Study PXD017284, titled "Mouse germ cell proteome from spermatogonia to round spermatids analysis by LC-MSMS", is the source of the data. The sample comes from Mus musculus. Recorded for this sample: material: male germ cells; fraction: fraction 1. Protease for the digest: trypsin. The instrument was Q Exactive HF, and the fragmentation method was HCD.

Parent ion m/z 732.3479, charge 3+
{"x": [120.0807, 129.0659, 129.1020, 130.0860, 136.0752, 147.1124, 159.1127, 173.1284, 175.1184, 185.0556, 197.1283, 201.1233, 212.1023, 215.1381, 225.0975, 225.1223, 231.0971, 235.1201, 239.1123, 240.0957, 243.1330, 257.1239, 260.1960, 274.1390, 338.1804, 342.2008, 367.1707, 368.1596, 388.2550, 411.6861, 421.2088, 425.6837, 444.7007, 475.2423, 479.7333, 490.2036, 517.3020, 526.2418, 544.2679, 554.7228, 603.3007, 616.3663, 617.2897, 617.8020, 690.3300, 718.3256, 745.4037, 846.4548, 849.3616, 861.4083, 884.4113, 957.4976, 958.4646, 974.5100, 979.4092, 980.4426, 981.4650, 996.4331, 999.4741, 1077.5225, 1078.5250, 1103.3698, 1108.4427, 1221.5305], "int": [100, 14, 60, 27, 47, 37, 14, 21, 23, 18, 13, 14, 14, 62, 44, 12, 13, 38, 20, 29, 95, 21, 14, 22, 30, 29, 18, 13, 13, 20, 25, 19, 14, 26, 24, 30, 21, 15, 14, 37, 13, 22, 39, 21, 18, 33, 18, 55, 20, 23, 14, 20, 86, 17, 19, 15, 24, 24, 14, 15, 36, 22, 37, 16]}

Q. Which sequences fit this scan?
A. SHIHSQC(cam)EELQTEVEQLK
Probability correct: 99%

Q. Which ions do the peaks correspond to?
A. 129.1020 is y1-H2O, 130.0860 is y1-NH3, 147.1124 is y1, 225.0975 is b2, 260.1960 is y2, 338.1804 is b3, 388.2550 is y3, 425.6837 is b7++, 475.2423 is b4, 490.2036 is b8++, 517.3020 is y4, 544.2679 is b5-H2O, 554.7228 is b9++, 616.3663 is y5, 690.3300 is b6, 745.4037 is y6, 846.4548 is y7, 957.4976 is y8-NH3, 974.5100 is y8, 979.4092 is b8, 1108.4427 is b9, 1221.5305 is b10

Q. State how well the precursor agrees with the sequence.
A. The error is -4.8 ppm, given a calculated m/z of 732.3514.